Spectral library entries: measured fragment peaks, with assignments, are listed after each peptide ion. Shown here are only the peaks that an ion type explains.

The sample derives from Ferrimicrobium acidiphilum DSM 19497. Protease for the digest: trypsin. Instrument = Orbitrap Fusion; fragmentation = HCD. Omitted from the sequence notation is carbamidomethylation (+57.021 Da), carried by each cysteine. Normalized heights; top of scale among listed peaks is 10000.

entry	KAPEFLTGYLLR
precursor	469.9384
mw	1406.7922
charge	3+
(136.075,1702) immonium Y
(175.119,1442) y1
(227.103,1422) internal PE
(288.203,1743) y2
(374.171,2893) internal PEF
(401.287,3948) y3
(426.235,1478) b4
(445.208,622) internal APEF
(463.935,939) precursor-H2O 3+
(487.256,1508) internal PEFL
(545.310,781) a5
(556.278,1290) b5-NH3
(564.351,3503) y4
(573.304,6230) b5
(595.833,1742) y10-H2O 2+
(621.373,10000) y5
(658.394,596) a6
(686.388,2422) b6
(722.420,9902) y6
(817.494,913) y7-H2O
(835.505,606) y7
(844.457,637) b8
(964.562,1165) y8-H2O
(1093.605,532) y9-H2O
Posterior probability: 99%

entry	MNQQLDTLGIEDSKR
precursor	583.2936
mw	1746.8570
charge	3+
(229.065,1328) b2-NH3
(246.091,2192) b2
(357.124,787) b3-NH3
(374.150,1285) b3
(390.247,1116) y3
(402.715,2201) y7 2+
(459.257,1143) y8 2+
(502.210,821) b4
(505.275,1733) y4
(509.782,1771) y9 2+
(539.615,765) y14 3+
(567.295,3677) y10 2+
(577.621,1559) precursor-NH3 3+
(623.838,5698) y11 2+
(634.318,5352) y5
(678.862,1959) y12-H2O 2+
(679.358,3630) y12-NH3 2+
(687.867,3782) y12 2+
(742.891,3069) y13-H2O 2+
(743.387,6865) y13-NH3 2+
(747.402,1777) y6
(751.897,3967) y13 2+
(800.406,1606) y14-NH3 2+
(804.424,10000) y7
(808.918,5273) y14 2+
(831.369,1158) b7
(917.507,1852) y8
(1018.556,1595) y9
(1133.581,2140) y10
(1246.664,1262) y11
Posterior probability: 99%